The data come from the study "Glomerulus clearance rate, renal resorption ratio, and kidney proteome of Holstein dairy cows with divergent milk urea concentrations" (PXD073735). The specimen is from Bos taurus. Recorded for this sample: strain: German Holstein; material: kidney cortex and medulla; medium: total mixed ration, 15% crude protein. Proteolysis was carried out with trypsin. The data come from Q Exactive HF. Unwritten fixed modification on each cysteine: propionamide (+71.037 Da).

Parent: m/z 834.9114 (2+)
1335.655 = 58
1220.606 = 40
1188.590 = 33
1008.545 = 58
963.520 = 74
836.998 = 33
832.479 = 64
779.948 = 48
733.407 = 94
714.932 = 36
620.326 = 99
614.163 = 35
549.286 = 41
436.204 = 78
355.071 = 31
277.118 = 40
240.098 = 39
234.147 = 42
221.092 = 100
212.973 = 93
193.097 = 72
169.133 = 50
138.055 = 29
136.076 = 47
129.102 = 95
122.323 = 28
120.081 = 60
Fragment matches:
* 234.147 = y2 +SK
* 436.204 = y4 +SD
* 549.286 = y5 +L
* 620.326 = y6 +A
* 733.407 = y7 +L
* 832.479 = y8 +V
* 963.520 = y9 +M
* 1220.606 = y11 +QE
* 1335.655 = y12 +D
* 221.092 = b2 +GY
* 129.102 = y1-H2O
* 193.097 = a2
* 136.076 = imm(Y)
Best match: GYIDQEMVLALSDSK
Confidence: 99%
Modifications: none
Calculated mass: 1667.8076 Da
Backbone bonds with an ion: 10 of 14